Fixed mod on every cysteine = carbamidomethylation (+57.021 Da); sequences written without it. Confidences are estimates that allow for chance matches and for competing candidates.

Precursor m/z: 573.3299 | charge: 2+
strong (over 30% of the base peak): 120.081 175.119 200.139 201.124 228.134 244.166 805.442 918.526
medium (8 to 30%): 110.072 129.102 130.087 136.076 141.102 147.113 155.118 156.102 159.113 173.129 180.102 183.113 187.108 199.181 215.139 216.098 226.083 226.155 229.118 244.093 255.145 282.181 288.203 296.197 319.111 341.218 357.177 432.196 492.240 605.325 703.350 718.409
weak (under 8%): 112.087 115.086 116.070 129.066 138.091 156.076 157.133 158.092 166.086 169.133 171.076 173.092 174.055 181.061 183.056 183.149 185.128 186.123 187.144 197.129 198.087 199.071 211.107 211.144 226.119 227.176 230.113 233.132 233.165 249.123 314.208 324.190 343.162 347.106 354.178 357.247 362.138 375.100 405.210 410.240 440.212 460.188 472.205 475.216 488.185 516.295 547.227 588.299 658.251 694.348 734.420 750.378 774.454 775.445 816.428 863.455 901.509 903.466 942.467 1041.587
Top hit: NLLSLLSTER
Certainty: 99%
Other candidates: none close
PTMs: none
Calculated mass: 1144.6452 Da
Bonds covered: 7 of 9
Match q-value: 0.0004
Residues whose order the peaks leave open: N1-L2, T8-E9
Marked peaks:
175.119	y1+
405.210	y3+
492.240	y4+
605.325	y5+
718.409	y6+
805.442	y7+
918.526	y8+
228.134	b2+
341.218	b3+
158.092	y1-NH3+
475.216	y4-NH3+
588.299	y5-NH3+
211.107	b2-NH3+
324.190	b3-NH3+
410.240	b4-H2O+
200.139	a2+
296.197	internal-LLS-H2O
314.208	internal-LLS
112.087	imm R-NH3

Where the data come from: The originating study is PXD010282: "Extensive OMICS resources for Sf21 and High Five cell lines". The study covers Spodoptera frugiperda and Trichoplusia ni. Digestion of the proteins employed trypsin. Fragment peaks have been charge-reduced to 1+ wherever their charge could be determined.